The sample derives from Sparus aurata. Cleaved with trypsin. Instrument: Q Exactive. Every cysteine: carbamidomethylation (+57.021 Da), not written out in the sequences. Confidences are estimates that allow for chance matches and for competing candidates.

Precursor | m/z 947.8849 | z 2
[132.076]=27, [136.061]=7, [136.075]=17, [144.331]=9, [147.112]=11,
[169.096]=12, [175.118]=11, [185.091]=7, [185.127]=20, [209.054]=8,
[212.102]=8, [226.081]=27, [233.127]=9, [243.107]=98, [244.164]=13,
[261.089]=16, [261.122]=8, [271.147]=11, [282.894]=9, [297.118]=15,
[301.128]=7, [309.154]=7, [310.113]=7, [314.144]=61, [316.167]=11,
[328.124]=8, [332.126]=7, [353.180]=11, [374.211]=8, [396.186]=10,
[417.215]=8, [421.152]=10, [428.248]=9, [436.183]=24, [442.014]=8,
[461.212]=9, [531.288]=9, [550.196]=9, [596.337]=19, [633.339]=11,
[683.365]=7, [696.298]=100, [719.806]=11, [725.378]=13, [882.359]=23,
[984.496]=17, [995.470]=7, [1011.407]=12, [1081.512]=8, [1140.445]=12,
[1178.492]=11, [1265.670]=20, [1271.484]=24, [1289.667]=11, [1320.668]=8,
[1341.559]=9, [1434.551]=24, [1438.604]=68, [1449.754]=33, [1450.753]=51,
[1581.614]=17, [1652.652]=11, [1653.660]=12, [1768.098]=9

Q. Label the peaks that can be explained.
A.
* 147.112 = y1
* 436.183 = y3
* 696.298 = y5
* 882.359 = y7
* 1011.407 = y8
* 1140.445 = y9
* 1271.484 = y10
* 1434.551 = y11
* 1581.614 = y12
* 1652.652 = y13
* 243.107 = b2
* 314.144 = b3
* 461.212 = b4
* 226.081 = b2-NH3
* 297.118 = b3-NH3
* 233.127 = internal-PY-CO
* 261.089 = internal-ME
* 261.122 = internal-PY
* 421.152 = internal-PYC
* 550.196 = internal-EPYC
* 136.075 = imm(Y)
* 1653.660 = y13 M+1

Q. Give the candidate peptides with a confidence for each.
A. NQAFYMEEGEPYCEK
P(correct): 99%
Likely interfering peptide: IAMEPSPALTEASPAPSPK (2+), giving b2 185.127, y2 244.164, b3 316.167, y4 428.248, y6 596.337, y7 683.365, y10 984.496, y13 1265.670, y15 1449.754